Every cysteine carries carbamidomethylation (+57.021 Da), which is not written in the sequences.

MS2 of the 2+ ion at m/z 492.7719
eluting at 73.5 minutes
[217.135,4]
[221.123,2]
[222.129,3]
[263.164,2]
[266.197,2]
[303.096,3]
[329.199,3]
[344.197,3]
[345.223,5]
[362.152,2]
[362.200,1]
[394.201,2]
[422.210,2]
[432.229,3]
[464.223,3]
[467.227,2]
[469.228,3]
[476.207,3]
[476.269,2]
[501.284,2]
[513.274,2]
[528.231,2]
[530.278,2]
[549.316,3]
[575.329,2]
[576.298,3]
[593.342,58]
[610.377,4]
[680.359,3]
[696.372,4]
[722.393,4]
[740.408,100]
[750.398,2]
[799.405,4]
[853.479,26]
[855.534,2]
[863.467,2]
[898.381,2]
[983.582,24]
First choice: MLFTFAVR, probability 99%
Modifications: none | Calculated mass: 983.5263 Da | Neutral mass: 983.529 Da | Order taken from the database: T4-F5, A6-R8
Identified fragments:
[217.135,4] (a2)
[221.123,2] (?)
[222.129,3] (?)
[263.164,2] (?)
[266.197,2] (?)
[303.096,3] (?)
[329.199,3] (?)
[344.197,3] (?)
[345.223,5] (y3)
[362.152,2] (?)
[362.200,1] (y6-17^2)
[394.201,2] (?)
[422.210,2] (?)
[432.229,3] (?)
[464.223,3] (?)
[467.227,2] (FTFA internal)
[469.228,3] (?)
[476.207,3] (?)
[476.269,2] (?)
[501.284,2] (?)
[513.274,2] (?)
[528.231,2] (?)
[530.278,2] (?)
[549.316,3] (?)
[575.329,2] (y5-18)
[576.298,3] (?)
[593.342,58] (y5)
[610.377,4] (?)
[680.359,3] (?)
[696.372,4] (?)
[722.393,4] (y6-18)
[740.408,100] (y6)
[750.398,2] (?)
[799.405,4] (?)
[853.479,26] (y7)
[855.534,2] (?)
[863.467,2] (?)
[898.381,2] (?)
[983.582,24] (?)

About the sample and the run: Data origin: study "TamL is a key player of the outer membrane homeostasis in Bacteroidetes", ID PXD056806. Taxonomy: Flavobacterium johnsoniae. The sample: medium: CYE medium. The digest was prepared with trypsin. Acquisition was done on timsTOF Pro.